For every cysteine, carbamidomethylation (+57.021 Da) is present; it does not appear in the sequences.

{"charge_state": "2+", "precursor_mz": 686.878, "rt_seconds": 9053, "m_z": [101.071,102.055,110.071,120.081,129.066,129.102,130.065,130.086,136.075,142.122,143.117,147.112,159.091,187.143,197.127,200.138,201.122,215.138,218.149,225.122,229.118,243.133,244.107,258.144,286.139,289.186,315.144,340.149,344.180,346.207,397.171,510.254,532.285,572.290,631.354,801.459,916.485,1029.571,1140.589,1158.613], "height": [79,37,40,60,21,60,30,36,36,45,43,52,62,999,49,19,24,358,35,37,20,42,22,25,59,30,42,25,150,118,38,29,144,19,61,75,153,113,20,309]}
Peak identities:
mz,ion
147.112,y1
218.149,y2
289.186,y3
346.207,y4
532.285,y5
631.354,y6
801.459,y8
916.485,y9
1029.571,y10
1158.613,y11
215.138,b2
344.180,b3
572.290,b5
129.102,y1-H2O
130.086,y1-NH3
200.138,y2-H2O
201.122,y2-NH3
197.127,b2-H2O
187.143,a2
101.071,GA-CO internal
129.066,GA internal
225.122,IE-H2O internal
229.118,LD internal
243.133,IE internal
244.107,WG internal
286.139,LDG internal
315.144,WGA internal
102.055,E immonium
159.091,W immonium
Candidate: TIELDGLVWGAAK (99%)
Molecular formula: C63H101N15O19
Explained intensity: 89%
Bond coverage: 10 of 12
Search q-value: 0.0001
Neutral mass: 1371.741 Da

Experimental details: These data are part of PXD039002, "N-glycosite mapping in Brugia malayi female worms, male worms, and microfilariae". Sample origin: Brugia malayi. The sample: material: whole worms; time: adult male; treatment: PNGase F deglycosylation in 18O water; extract: total tryptic peptides (no enrichment). The sample was digested using trypsin. The peptides were measured on Q Exactive.